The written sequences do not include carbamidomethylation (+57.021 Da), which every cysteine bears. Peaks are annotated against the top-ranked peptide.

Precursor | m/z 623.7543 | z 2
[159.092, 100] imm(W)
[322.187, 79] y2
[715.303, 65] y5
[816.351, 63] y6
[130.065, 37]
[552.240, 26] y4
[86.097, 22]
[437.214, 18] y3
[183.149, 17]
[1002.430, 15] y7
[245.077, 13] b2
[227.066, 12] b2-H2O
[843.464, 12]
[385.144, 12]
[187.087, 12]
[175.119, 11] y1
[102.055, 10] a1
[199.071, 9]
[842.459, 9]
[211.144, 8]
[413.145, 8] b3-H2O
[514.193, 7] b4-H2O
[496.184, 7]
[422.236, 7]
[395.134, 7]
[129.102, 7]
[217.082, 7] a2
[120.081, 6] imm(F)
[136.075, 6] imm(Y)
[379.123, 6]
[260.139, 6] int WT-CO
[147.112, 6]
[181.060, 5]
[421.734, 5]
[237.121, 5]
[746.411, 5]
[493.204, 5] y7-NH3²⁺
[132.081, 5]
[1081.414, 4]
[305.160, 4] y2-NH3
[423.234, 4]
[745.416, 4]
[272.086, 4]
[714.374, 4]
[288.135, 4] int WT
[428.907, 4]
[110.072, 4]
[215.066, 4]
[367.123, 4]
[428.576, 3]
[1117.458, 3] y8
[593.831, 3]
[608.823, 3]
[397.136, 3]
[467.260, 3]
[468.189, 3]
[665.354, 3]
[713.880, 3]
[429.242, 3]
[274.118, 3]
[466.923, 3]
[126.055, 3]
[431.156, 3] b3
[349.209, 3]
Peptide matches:
1. EDWTYDDFR | very high, 99%
Mods: none | Chemical formula: C56H71N13O20 | Theoretical neutral mass: 1245.4938 Da | Bonds covered: 8 of 8 | Protein match: Chitinase domain-containing protein 1 (CHID1, Q9BWS9) | Position in protein: 153-161 | Organism: Homo sapiens | Observed mass: 1245.494 Da

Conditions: The material is from Homo sapiens. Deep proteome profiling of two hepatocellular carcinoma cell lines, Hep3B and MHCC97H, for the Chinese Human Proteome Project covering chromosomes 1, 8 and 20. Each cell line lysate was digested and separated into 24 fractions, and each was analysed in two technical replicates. Sample conditions: run type: fraction series; strain: Hep3B; material: cells; health: hepatocellular carcinoma; method: Q Exactive, data-dependent LC-MS/MS; fraction: fraction 18. Ion dissociation was performed by HCD.